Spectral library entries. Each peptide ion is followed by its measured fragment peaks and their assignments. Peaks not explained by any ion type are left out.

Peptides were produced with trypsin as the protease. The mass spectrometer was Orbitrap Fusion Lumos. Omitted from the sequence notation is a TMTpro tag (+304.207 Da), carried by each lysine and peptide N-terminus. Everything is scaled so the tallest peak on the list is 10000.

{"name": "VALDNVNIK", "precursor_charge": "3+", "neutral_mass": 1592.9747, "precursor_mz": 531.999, "ms2": [[214.118,426,"internal NV"],[229.118,472,"internal LD"],[230.077,922,"internal DN"],[300.155,446,"internal ALD"],[305.214,2493,"tag ion"],[376.289,948,"a1"],[404.283,3472,"b1"],[451.320,10000,"y1"],[475.320,7075,"b2"],[564.403,2430,"y2"],[588.404,3614,"b3"],[661.420,1494,"y3-17"],[678.447,4080,"y3"],[703.431,6768,"b4"],[789.480,870,"a5"],[799.462,405,"b5-18"],[800.454,188,"b5-17"],[817.474,8146,"b5"],[916.539,550,"b6"],[1030.586,497,"b7"]]}
Estimated probability: 0.99